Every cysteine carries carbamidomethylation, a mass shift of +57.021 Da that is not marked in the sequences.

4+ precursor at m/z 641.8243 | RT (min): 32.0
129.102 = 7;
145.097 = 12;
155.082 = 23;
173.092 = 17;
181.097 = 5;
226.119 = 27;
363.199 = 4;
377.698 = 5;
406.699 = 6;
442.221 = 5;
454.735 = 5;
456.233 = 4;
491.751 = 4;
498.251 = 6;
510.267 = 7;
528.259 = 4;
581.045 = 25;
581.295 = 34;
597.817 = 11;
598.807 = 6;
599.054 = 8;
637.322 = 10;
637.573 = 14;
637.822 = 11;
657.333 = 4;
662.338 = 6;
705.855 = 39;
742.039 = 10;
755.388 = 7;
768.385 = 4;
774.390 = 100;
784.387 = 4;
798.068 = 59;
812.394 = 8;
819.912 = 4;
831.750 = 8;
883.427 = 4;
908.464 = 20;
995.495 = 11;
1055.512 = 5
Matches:
1) ATAPSVRGEDAVSEAKSPGPFFSTR (prob. 0.99)
Chemical formula: C111H174N32O38 | Precursor error: +0.6 ppm | Residues the ladder does not order: S5-A11, A15-K16, P18-G19, S23-R25
Peak identities: 774.390 -> y22+++; 798.068 -> y23+++; 705.855 -> y13++; 581.295 -> y22++++ isotope; 226.119 -> b3-H2O; 581.045 -> y22++++; 155.082 -> b2-H2O; 908.464 -> y8; 173.092 -> b2; 637.573 -> prec-NH3++++; 145.097 -> a2; 995.495 -> y9; 637.822 -> prec-NH3++++ isotope; 597.817 -> y11++; 742.039 -> y21+++; 637.322 -> prec-H2O++++; 599.054 -> y23++++ isotope; 831.750 -> y24+++; 755.388 -> y14++; 510.267 -> y4; 598.807 -> y23++++; 498.251 -> y9++; 662.338 -> y12++; 377.698 -> y6++; 1055.512 -> b11; 454.735 -> y8++; 657.333 -> y5; 363.199 -> y3; 528.259 -> b11++; 819.912 -> b17-H2O++

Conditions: Fragmentation type: HCD. The peptides are synthetic standards.